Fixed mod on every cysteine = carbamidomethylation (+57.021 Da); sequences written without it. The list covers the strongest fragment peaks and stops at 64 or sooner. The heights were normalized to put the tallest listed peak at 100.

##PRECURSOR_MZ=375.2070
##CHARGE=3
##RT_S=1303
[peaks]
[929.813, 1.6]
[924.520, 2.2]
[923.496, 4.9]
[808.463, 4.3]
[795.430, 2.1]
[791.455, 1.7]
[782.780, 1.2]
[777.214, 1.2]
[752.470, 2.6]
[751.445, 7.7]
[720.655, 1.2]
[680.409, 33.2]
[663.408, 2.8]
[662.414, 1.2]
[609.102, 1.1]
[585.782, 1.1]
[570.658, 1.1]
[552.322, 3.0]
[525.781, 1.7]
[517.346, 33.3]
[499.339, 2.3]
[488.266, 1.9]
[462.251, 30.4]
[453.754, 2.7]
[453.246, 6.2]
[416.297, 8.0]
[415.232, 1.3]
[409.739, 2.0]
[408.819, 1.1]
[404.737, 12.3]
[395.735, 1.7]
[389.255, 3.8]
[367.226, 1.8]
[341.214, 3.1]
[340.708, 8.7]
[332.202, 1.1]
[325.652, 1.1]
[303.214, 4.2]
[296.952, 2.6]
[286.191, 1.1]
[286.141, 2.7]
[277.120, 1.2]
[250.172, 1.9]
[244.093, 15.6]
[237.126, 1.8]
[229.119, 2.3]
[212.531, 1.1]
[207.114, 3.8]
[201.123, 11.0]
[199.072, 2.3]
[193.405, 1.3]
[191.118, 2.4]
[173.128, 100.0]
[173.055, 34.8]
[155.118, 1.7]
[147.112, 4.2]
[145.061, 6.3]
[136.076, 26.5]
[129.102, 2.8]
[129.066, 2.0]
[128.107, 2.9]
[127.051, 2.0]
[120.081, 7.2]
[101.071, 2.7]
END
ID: SIDGAYTIRK, probability 0.99
PTMs: none
Backbone bonds with an ion: 8 of 9
Protein match: Vascular cell adhesion protein 1 (VCAM1, P19320)
Location: 648-657
Measured neutral mass: 1122.599 Da
Identified fragments: 101.071 internal-GA-CO | 129.066 internal-GA | 129.102 y1-H2O+ | 136.076 imm. Y | 145.061 internal-DG-CO | 147.112 y1+ | 173.055 internal-DG | 173.128 a2+ | 201.123 b2+ | 229.119 internal-ID | 244.093 internal-DGA | 250.172 y4-H2O++ | 286.141 internal-IDG | 303.214 y2+ | 340.708 y5++ | 367.226 y6-H2O++ | 395.735 y7-H2O++ | 404.737 y7++ | 416.297 y3+ | 453.246 y8-H2O++ | 462.251 y8++ | 499.339 y4-H2O+ | 517.346 y4+ | 680.409 y5+ | 751.445 y6+ | 808.463 y7+ | 923.496 y8+

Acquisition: The specimen is from Homo sapiens. The enzyme used for digestion was trypsin. The data were collected using HCD fragmentation.